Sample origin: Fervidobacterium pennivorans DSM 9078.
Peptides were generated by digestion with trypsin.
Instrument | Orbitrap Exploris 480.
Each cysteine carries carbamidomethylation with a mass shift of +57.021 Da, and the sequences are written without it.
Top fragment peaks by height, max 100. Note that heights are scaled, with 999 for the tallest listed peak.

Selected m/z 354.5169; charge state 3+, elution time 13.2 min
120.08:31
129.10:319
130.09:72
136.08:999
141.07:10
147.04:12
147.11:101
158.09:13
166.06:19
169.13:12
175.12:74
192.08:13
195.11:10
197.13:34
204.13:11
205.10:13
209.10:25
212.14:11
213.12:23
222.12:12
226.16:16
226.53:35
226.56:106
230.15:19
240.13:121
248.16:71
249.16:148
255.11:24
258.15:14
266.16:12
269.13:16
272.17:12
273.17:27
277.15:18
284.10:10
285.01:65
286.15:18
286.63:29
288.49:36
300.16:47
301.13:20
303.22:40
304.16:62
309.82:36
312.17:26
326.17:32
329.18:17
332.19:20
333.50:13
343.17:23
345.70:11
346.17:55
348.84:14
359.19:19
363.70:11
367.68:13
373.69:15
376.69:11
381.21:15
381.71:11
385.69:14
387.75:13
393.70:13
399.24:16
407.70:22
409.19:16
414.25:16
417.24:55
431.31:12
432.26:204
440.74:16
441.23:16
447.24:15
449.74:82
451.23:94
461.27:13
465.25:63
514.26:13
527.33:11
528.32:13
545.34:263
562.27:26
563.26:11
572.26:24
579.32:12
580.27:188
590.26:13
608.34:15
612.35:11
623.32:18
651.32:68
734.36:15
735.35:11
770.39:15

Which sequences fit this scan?
- YHRDLETK (prob. 0.99)

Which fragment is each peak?
Y immonium at 136.08, y1-H2O at 129.10, y1 at 147.11, y7++ at 449.74, y1-NH3 at 130.09, y2 at 248.16, y7+++ at 300.16, b4++ at 286.63, b4 at 572.26, b5++ at 343.17, b6++ at 407.70, b2 at 301.13, y2-H2O at 230.15, y3-H2O at 359.19, int HRD at 409.19, y7-NH3++ at 441.23, y7-H2O++ at 440.74, y6++ at 381.21, precursor-NH3+++ at 348.84